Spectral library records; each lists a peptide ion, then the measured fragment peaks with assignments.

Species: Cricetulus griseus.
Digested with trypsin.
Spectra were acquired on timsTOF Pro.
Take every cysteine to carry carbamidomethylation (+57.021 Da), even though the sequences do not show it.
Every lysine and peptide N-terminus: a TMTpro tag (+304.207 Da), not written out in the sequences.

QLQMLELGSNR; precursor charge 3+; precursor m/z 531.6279
117.069, 9.8
152.087, 7.9
167.082, 20.2
176.134, 4.8
197.131, 9.5
213.102, 2.7
215.140, 18.3
223.168, 9.3
229.127, 21.8
231.132, 13.6
243.132, 2.6
253.243, 71.1
255.106, 4.0
257.255, 85.8
259.260, 82.7
263.276, 65.6
265.284, 100.0
272.135, 3.8 "y2-NH3"
283.121, 6.9
289.112, 9.2
301.162, 9.5
305.214, 16.5 "tag ion"
313.128, 10.5
315.172, 12.0
322.240, 5.9
339.223, 13.5
341.209, 12.0
342.142, 3.8
343.168, 10.0
349.225, 15.4
357.329, 4.5
369.125, 6.6
376.193, 5.4 "y3"
389.144, 4.3
391.136, 9.1
399.166, 7.3
404.277, 2.8
405.277, 15.4 "a1"
416.193, 4.9 "y4-NH3"
423.236, 3.3
432.269, 5.7
433.269, 98.7 "b1"
459.227, 2.7
483.220, 3.7
518.360, 8.3 "a2"
529.359, 3.6
545.362, 11.9
546.335, 60.4
563.379, 11.8
578.301, 4.3
629.415, 5.6
640.321, 3.2
646.420, 14.5 "a3"
657.329, 8.7 "y6-H2O"
674.414, 45.0 "b3"
675.339, 43.9 "y6"
735.408, 2.7
760.435, 3.7
763.274, 3.0
770.406, 5.0 "y7-H2O"
777.456, 3.2 "a4"
788.426, 26.7 "y7"
805.454, 10.0 "b4"
919.469, 9.9 "y8"
Conf.: 0.95